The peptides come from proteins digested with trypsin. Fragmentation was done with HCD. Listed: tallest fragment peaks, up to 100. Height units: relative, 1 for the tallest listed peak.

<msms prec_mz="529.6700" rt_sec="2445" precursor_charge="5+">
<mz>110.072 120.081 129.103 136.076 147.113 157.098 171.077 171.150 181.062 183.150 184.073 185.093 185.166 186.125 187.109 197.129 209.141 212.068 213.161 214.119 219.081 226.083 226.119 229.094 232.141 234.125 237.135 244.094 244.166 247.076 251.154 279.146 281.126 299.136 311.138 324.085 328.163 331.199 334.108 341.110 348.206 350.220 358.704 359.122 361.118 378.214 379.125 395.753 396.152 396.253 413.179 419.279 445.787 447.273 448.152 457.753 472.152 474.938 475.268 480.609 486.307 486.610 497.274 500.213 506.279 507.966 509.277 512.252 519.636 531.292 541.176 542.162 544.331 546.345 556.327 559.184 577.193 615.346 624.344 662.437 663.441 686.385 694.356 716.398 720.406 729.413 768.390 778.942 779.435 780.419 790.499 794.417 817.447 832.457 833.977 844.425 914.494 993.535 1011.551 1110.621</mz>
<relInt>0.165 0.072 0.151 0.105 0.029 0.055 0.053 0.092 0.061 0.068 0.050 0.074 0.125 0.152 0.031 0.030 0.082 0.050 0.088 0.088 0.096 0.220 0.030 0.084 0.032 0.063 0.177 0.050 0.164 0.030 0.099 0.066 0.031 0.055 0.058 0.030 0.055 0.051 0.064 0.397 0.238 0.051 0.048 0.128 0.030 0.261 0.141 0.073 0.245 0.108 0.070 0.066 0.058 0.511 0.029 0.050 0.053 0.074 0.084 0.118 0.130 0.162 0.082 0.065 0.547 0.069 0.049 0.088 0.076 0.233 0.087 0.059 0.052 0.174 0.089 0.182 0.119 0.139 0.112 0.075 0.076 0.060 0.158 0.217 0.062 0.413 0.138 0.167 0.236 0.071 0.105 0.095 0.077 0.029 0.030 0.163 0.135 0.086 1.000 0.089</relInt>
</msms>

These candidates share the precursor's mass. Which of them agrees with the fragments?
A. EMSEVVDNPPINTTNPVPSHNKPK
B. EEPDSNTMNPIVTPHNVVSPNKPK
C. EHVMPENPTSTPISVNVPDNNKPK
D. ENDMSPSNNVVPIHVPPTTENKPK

D

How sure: 0.99
Peaks accounted for: y9 at 1011.55 | y9^2 at 506.28 | internal-VPIH at 447.27 | y13^2 at 729.41 | b3-H2O at 341.11 | internal-PIH at 348.21 | b2-H2O at 226.08 | y6 at 716.40 | b5-H2O at 559.18 | internal-HV at 237.14 | y14^2 at 778.94 | imm H at 110.07 | y2 at 244.17 | y13^3 at 486.61 | internal-NV-CO at 186.13 | y1-H2O at 129.10 | y5 at 615.35 | y8 at 914.49 | y4 at 486.31 | b3 at 359.12 | b5 at 577.19 | y11^2 at 624.34 | internal-MS at 219.08 | y10 at 1110.62 | internal-PSNNV at 512.25 | internal-NV at 214.12 | y9-H2O at 993.54 | internal-NN at 229.09 | internal-HV-CO at 209.14 | y9-H2O^2 at 497.27 | y7 at 817.45 | y14^3 at 519.64 | internal-SP at 185.09 | internal-PSNN at 413.18 | internal-DMS at 334.11 | y13-H2O^2 at 720.41 | internal-NNV at 328.16 | internal-PSN at 299.14 | internal-SP-CO at 157.10 | b4-H2O at 472.15 | internal-IHV at 350.22 | y8^2 at 457.75 | b2 at 244.09 | y6^2 at 358.70 | internal-PSN-H2O at 281.13 | internal-VP at 197.13 | internal-NDM at 361.12 | internal-DM at 247.08 | y1 at 147.11 | internal-NDMS at 448.15